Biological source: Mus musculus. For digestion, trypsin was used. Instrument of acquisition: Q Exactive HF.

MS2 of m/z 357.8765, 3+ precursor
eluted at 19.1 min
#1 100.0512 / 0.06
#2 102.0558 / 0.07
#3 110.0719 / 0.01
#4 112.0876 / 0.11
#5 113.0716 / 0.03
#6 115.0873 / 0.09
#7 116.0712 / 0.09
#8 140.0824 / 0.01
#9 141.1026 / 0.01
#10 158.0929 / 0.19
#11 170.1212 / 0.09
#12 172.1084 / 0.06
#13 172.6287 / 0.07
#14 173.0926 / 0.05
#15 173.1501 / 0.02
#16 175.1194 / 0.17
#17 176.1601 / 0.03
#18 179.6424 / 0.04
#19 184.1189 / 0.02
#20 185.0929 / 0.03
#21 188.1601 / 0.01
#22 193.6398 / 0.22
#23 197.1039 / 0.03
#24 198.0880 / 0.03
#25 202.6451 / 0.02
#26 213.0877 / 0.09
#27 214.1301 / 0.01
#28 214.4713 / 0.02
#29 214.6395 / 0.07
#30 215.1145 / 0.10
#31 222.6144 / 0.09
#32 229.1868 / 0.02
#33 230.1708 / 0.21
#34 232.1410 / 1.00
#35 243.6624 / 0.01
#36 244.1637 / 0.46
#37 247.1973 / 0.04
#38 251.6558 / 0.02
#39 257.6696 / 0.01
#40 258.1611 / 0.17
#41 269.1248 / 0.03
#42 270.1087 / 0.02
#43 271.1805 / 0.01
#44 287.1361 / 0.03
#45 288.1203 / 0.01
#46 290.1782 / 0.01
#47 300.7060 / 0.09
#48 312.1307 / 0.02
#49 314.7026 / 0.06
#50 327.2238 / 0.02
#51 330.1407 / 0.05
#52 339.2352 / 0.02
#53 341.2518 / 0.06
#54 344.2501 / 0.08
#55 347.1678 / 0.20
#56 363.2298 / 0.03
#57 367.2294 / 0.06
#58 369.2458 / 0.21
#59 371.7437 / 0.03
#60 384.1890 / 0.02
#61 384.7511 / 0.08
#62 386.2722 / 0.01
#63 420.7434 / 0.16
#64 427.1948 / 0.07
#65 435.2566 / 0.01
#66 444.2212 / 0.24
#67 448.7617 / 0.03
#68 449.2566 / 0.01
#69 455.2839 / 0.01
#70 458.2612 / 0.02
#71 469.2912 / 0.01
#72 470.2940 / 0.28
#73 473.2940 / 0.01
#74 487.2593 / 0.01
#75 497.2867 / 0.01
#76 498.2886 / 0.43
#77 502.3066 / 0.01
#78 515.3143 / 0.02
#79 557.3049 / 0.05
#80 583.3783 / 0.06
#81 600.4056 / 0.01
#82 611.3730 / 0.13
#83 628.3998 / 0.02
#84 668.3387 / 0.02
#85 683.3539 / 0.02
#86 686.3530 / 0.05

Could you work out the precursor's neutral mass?
1070.608 Da, the result of (m/z minus 1.00728) times 3.

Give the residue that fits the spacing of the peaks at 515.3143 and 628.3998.
The two peaks differ by 113.0855; this matches leucine or isoleucine (L/I), residue mass 113.0841.

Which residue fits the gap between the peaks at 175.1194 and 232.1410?
Gap: 57.0216 | Match: glycine (G) | Residue mass: 57.0215

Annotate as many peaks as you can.
y1 +R 175.12, y2 +G 232.14, y3 +D 347.17, y4 +P 444.22, y4^2+ 222.61, y5 +L 557.30, y6 +E 686.35, b1 +[TMT6plex]-R 386.27, b1^2+ 193.64, b2 +E 515.31, b2^2+ 258.16, b3 +L 628.40, b3^2+ 314.70, b4^2+ +P 363.23, b5^2+ +D 420.74, b6^2+ +G 449.26, y1-NH3 158.09, y2-H2O 214.13, y2-NH3 215.11, y3-NH3 330.14, y4-NH3 427.19, y6-H2O 668.34, b2-NH3 498.29, b3-NH3 611.37, a3 600.41, int PD-CO 185.09, int PD 213.09, int PDG 270.11, immonium E 102.06, immonium R-NH3 112.09, whole tag 230.17

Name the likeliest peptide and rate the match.
#1 [TMT6plex]-RELPDGR [99%]

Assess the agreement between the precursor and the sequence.
The calculated m/z is 357.8751, so the error is +3.8 ppm.

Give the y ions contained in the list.
y1, y2, y3, y4, y5 and y6.

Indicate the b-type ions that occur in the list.
b1, b2, b3, b4, b5 and b6.

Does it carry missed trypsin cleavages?
1, on the C-terminal side of R1.